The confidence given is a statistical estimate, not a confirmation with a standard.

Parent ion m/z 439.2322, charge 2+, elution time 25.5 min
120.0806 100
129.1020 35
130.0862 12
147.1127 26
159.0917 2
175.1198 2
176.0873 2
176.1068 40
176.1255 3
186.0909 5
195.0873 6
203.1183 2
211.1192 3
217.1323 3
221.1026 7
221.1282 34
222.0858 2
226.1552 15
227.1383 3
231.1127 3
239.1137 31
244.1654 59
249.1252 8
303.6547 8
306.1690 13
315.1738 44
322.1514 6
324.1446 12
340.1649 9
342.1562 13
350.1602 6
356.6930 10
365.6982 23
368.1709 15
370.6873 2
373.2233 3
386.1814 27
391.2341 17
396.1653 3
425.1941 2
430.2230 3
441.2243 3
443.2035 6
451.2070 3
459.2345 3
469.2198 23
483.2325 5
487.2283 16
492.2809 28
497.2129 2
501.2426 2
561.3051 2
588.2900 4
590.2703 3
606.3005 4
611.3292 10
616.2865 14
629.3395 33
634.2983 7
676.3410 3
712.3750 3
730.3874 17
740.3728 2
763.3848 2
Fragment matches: immonium F = 120.08 | y_1-H2O = 129.10 | y_1-NH3 = 130.09 | y_1 = 147.11 | int. TH-CO = 211.12 | int. TH-H2O = 221.10 | a_2 = 221.13 | y_2-H2O = 226.16 | y_2-NH3 = 227.14 | b_2-H2O = 231.11 | int. TH = 239.11 | y_2 = 244.17 | b_2 = 249.13 | y_5-H2O++ = 306.17 | y_5++ = 315.17 | y_6-H2O++ = 356.69 | y_6++ = 365.70 | b_3-H2O = 368.17 | y_3-H2O = 373.22 | b_3 = 386.18 | y_3 = 391.23 | p-H2O++ = 430.22 | a_4 = 459.23 | b_4-H2O = 469.22 | int. HTFP = 483.23 | b_4 = 487.23 | y_4 = 492.28 | a_5 = 606.30 | y_5-H2O = 611.33 | b_5-H2O = 616.29 | y_5 = 629.34 | b_5 = 634.30 | y_6-H2O = 712.38 | y_6 = 730.39
Potential peptides:
1. FTHTFPK, secure, 99%
Theoretical neutral mass: 876.4494 Da | Explained intensity: 80% | Taxon: Homo sapiens | Specificity: one end was not made by the enzyme | Order not fixed by the main ion series: none

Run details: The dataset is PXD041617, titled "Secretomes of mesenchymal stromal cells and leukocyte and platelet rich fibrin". This sample is of Homo sapiens origin. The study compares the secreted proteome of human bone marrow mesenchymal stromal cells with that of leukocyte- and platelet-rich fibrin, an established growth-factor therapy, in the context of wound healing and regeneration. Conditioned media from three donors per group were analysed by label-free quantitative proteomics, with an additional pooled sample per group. Sample conditions: material: L-PRF conditioned medium; extract: conditioned medium, 3 kDa ultrafiltration. The peptides come from proteins digested with trypsin. Acquisition: HCD on LTQ Orbitrap Elite.